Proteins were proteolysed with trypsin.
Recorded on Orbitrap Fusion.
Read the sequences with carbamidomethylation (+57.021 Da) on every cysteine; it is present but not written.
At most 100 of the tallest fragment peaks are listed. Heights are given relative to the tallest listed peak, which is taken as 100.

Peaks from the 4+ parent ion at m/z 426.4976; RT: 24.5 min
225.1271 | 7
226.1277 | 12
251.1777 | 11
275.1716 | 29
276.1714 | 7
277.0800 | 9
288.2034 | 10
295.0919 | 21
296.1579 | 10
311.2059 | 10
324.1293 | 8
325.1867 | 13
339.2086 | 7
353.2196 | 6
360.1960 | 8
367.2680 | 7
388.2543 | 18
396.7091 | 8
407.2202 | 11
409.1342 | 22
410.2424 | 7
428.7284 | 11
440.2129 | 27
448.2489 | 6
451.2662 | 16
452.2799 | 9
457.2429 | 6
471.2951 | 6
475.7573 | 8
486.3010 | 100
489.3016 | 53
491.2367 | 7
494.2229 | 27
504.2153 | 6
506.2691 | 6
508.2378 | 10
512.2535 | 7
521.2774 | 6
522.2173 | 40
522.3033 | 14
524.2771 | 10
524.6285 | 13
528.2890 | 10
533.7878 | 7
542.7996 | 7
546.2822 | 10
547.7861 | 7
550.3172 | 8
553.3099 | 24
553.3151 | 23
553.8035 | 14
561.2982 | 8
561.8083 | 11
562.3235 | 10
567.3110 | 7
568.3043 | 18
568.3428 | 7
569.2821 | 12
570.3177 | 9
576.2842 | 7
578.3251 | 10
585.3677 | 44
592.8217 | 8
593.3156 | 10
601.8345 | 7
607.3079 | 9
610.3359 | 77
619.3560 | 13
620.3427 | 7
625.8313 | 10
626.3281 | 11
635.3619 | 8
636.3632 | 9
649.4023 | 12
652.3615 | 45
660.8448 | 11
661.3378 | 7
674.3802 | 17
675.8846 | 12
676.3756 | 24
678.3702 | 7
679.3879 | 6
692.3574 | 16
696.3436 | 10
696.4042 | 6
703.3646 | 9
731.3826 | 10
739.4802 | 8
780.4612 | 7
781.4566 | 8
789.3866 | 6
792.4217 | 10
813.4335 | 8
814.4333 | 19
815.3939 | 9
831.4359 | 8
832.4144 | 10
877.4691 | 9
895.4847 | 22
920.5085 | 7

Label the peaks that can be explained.
225.1271 b2-H2O; 275.1716 y3; 325.1867 internal-PQV; 388.2543 y4; 407.2202 y11 3+; 440.2129 internal-PQVD; 448.2489 y8 2+; 471.2951 y5-H2O; 489.3016 y5; 508.2378 internal-DKYT; 561.8083 y10 2+; 568.3043 internal-PQVDK; 610.3359 y11 2+; 652.3615 y6; 674.3802 y12 2+; 780.4612 y7; 877.4691 y8-H2O; 895.4847 y8

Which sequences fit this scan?
IEIKPQVDKYTIAGK
ID confidence: 99%